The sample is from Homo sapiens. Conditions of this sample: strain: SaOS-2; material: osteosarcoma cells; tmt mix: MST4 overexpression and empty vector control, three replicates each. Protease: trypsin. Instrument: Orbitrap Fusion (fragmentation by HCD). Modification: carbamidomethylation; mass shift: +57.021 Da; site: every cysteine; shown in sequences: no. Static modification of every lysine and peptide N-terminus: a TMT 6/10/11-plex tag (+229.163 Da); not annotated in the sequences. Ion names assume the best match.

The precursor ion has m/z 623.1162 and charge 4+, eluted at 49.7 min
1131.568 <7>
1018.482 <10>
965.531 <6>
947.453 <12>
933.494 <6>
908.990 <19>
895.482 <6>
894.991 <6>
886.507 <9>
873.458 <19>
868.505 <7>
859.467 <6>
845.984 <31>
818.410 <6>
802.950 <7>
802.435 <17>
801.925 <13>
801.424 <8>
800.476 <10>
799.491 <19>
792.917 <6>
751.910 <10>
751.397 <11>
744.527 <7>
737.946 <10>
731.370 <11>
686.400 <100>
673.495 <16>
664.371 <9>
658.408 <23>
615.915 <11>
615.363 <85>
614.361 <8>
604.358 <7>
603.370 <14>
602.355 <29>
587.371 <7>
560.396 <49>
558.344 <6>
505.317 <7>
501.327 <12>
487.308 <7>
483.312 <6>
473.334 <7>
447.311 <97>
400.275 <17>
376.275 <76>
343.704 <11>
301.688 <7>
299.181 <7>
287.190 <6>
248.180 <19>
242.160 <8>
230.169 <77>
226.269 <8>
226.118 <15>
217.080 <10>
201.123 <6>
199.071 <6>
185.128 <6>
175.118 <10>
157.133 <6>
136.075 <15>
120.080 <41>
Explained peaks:
int AL-CO	157.133
int AL	185.128
int SE-H2O	199.071
int LS	201.123
int SE	217.080
tag ion	230.169
b1	287.190
y1	376.275
b2	400.275
y2	447.311
a3	473.334
b3-H2O	483.312
int KE	487.308
b3	501.327
int KEA	558.344
y3	560.396
a4	587.371
b4	615.363
y7^2	615.915
a5	658.408
b5	686.400
y9^2	737.946
y5	744.527
b6	799.491
y11^2	845.984
b7-H2O	868.505
b12^2	873.458
b7	886.507
b13^2	908.990
b14^2	965.531
ID: GITNALSEEDKEALIAK - 99%
Mods: only the fixed ones; Error: -0.0 ppm; Intensity explained: 66%; Cleavages seen: 14 of 16; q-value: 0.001; Cleavage: one end was not made by the enzyme